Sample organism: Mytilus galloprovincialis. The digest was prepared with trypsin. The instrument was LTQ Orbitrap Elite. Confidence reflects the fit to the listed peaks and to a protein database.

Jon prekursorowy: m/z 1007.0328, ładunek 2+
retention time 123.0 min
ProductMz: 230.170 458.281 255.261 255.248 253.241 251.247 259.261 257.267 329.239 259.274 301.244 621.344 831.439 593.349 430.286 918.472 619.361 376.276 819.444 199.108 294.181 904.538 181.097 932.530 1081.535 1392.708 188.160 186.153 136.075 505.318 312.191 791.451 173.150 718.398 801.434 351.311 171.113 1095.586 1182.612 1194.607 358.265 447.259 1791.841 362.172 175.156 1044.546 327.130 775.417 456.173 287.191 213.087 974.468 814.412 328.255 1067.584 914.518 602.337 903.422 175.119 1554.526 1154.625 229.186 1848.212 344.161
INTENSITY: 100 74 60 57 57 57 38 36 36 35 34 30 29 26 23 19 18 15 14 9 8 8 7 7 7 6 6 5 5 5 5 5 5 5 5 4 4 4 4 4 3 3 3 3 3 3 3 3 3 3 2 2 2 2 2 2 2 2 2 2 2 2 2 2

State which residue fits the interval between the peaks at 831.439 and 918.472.
They sit 87.033 apart, and that matches serine (S) (residue mass 87.032).

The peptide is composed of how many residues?
13 amino acid residues.

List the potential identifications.
[+229.1629]-VEYPTLYSPDNEK[+229.1629] 0.99

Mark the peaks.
{"136.075": "imm Y", "171.113": "int. PT-CO", "181.097": "int. PT-H2O", "199.108": "int. PT", "213.087": "int. PD", "230.170": "tag ion", "294.181": "int. PTL-H2O", "301.244": "a1", "312.191": "int. PTL", "327.130": "int. PDN", "329.239": "b1", "344.161": "int. YPT-H2O", "358.265": "y1-H2O", "362.172": "int. YPT", "376.276": "y1", "430.286": "a2", "456.173": "int. PDNE", "458.281": "b2", "505.318": "y2", "593.349": "a3", "602.337": "y3-NH3", "619.361": "y3", "621.344": "b3", "718.398": "b4", "791.451": "a5", "801.434": "b5-H2O", "814.412": "y5-NH3", "819.444": "b5", "831.439": "y5", "904.538": "a6", "914.518": "b6-H2O", "918.472": "y6", "932.530": "b6", "1081.535": "y7", "1095.586": "b7", "1392.708": "y10"}

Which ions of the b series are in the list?
b1, b2, b3, b4, b5, b6 and b7.